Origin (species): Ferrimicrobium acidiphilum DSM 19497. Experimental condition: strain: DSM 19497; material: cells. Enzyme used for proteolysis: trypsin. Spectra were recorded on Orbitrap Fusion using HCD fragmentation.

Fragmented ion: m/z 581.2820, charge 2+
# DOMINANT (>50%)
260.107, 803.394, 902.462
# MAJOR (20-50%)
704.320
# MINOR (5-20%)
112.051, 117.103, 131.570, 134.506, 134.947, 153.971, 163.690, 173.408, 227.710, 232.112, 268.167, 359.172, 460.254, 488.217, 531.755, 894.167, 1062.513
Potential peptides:
- VC(+57.02)VVEDTPSR, 0.99
Modifications: carbamidomethylation on C2
Theoretical neutral mass: 1160.5496 Da
Error: -0.1 ppm
Bond coverage: 5 of 9
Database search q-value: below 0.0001
Organism: Ferrimicrobium acidiphilum
Measured neutral mass: 1160.549 Da
Labelled peaks: 460.254 y_4, 704.320 y_6, 803.394 y_7, 902.462 y_8, 531.755 y_9^2+, 260.107 b_2, 359.172 b_3, 232.112 a_2, 488.217 C(+57.02)VVE internal